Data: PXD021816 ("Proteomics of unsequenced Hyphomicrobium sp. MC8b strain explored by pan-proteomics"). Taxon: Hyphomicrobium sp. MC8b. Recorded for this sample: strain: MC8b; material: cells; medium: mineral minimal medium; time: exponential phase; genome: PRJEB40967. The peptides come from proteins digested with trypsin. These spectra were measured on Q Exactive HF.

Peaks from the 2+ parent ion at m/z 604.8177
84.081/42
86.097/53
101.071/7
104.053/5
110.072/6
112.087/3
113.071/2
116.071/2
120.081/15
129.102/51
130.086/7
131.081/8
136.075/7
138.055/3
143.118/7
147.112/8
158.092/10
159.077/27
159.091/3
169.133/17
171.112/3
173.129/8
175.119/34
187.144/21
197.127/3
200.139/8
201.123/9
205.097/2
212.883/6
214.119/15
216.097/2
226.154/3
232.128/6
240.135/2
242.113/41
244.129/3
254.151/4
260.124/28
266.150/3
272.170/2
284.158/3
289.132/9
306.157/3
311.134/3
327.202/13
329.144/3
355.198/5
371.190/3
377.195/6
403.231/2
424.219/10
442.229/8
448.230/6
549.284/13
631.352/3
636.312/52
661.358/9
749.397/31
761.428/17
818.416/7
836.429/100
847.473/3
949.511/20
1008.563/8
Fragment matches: 175.12 is y1 | 306.16 is y2 | 377.20 is y3 | 448.23 is y4 | 549.28 is y5 | 636.31 is y6 | 749.40 is y7 | 836.43 is y8 | 949.51 is y9 | 159.08 is b2 | 260.12 is b3 | 158.09 is y1-NH3 | 289.13 is y2-NH3 | 818.42 is y8-H2O | 242.11 is b3-H2O | 355.20 is b4-H2O | 442.23 is b5-H2O | 131.08 is a2 | 232.13 is a3 | 173.13 is int LS-CO | 201.12 is int LS | 244.13 is int TAA | 86.10 is imm(L/I) | 104.05 is imm(M) | 112.09 is imm(R-NH3)
Shortlist: {"TGTLSLSTAAMR": "80%", "TGTISLSTAAMR": "20%"}
The sequence fits with Ile and with Leu.